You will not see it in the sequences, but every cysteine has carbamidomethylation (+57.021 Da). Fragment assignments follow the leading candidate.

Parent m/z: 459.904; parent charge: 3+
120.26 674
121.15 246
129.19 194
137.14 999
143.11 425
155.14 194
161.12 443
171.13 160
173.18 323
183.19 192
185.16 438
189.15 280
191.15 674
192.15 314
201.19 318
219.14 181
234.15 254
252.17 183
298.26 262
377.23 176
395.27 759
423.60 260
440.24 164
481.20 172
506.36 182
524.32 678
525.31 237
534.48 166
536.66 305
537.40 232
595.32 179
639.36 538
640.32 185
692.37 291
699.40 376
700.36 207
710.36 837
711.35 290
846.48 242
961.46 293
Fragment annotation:
- 185.16: y1 +R[Label:13C(6)15N(4)]
- 298.26: y2 +I
- 395.27: y3 +P
- 524.32: y4 +E
- 639.36: y5 +D
- 710.36: y6 +A
- 846.48: y7 +K[Label:13C(6)15N(2)]
- 423.60: y7^2
- 961.46: y8 +D
- 481.20: y8^2
- 595.32: y10^2 +VE
- 189.15: b2 +ST
- 377.23: y3-18
- 506.36: y4-18
- 692.37: y6-18
- 171.13: b2-18
- 161.12: a2
- 525.31: y4 13C
- 640.32: y5 13C
- 711.35: y6 13C
Interpretation: STVEDK[Label:13C(6)15N(2)]ADEPIR[Label:13C(6)15N(4)]
Est. probability: 99%
Next best: none
Modifications: a heavy SILAC label on K6 and a heavy SILAC label on R12
Chemical formula: C44[13C]12H94N10[15N]6O23
Calculated mass: 1376.6902 Da
Intensity explained: 51%
Bond coverage: 9 of 11
Taxon: Homo sapiens

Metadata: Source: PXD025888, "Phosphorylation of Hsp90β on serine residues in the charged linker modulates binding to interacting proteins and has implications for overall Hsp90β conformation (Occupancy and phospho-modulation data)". The sample under study is from Homo sapiens. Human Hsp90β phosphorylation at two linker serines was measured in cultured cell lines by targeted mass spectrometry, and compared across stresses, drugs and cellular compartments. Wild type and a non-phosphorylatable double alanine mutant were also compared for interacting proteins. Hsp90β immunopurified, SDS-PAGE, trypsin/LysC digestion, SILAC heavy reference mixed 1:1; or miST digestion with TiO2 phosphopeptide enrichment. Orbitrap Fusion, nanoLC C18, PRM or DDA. Instrument = Orbitrap Fusion. Fragment tolerance: 0.5 m/z.